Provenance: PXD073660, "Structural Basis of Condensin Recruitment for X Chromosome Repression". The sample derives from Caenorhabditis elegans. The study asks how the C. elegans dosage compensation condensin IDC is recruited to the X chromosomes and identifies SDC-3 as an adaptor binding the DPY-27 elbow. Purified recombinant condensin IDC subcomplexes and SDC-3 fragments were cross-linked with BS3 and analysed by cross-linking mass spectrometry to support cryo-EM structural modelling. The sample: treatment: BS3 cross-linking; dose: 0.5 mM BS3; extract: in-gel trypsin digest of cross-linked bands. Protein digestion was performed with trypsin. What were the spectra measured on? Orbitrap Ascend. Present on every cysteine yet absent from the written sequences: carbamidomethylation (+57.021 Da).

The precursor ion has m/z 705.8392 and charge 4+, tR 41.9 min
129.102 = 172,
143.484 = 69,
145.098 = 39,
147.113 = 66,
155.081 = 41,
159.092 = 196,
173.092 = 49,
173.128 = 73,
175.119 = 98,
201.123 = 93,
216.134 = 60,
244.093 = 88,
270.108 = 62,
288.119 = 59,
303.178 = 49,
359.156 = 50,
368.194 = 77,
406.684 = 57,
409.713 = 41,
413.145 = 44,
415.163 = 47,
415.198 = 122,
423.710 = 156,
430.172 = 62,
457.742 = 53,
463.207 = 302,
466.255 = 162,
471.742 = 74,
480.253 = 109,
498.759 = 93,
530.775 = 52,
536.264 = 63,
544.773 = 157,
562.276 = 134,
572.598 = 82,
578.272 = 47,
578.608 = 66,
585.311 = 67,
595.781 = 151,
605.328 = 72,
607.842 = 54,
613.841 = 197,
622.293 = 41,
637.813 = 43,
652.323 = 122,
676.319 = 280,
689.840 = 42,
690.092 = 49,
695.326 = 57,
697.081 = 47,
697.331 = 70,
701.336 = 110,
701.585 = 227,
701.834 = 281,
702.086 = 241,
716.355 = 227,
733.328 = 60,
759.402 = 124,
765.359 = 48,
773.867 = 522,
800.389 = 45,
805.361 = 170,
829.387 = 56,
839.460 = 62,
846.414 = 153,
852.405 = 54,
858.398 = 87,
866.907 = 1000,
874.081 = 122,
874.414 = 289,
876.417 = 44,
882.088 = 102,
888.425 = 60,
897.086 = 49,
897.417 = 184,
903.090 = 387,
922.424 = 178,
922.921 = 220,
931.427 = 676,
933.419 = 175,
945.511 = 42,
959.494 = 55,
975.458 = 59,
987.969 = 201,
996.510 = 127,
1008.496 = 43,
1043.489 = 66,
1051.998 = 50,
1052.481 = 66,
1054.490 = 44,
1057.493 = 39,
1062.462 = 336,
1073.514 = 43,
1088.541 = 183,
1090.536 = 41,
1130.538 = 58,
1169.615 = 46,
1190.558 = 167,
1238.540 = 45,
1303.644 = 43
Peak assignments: 175.12: y(1) +R; 303.18: y(2) +Q; 463.21: y(3) +C; 562.28: y(4) +V; 676.32: y(5) +N; 805.36: y(6) +E; 933.42: y(7) +Q; 1062.46: y(8) +E; 1190.56: y(9) +K; 595.78: y(9)^2+; 1303.64: y(10) +L; 652.32: y(10)^2+; 716.36: y(11)^2+ +Q; 773.87: y(12)^2+ +D; 866.91: y(13)^2+ +W; 578.27: y(13)^3+; 931.43: y(14)^2+ +E; 987.97: y(15)^2+ +L; 1052.00: y(16)^2+ +Q; 874.08: y(20)^3+; 903.09: y(21)^3+ +S; 201.12: b(2) +IS; 846.41: b(7); 423.71: b(7)^2+; 959.49: b(8) +L; 480.25: b(8)^2+; 1088.54: b(9) +E; 544.77: b(9)^2+; 637.81: b(10)^2+ +W; 695.33: b(11)^2+ +D; 1008.50: b(16)^2+; 765.36: y(12)-NH3^2+; 858.40: y(13)-NH3^2+; 922.42: y(14)-H2O^2+; 922.92: y(14)-NH3^2+; 1043.49: y(16)-NH3^2+; 829.39: b(7)-NH3; 415.20: b(7)-NH3^2+; 471.74: b(8)-NH3^2+; 536.26: b(9)-NH3^2+; 173.13: a(2); 689.84: precursor-CH4SO^4+; 701.34: precursor-H2O^4+; 701.59: precursor-NH3^4+; 216.13: SK internal; 244.09: DQ internal; 430.17: WDQ internal; 159.09: imm W; 578.61: y(13)^3+ isotope; 690.09: precursor-CH4SO^4+ isotope; 701.83: precursor-NH3^4+ isotope; 702.09: precursor-NH3^4+ 2nd isotope; 874.41: y(20)^3+ isotope
Putative IDs:
1) ISKQNM[Oxidation]QLEWDQLKEQENVCQR 99%
PTMs: oxidation on M6
Calculated monoisotopic mass: 2819.3331 Da
Bonds covered: 18 of 21
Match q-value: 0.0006
Taxon: Caenorhabditis elegans
Neutral mass: 2819.328 Da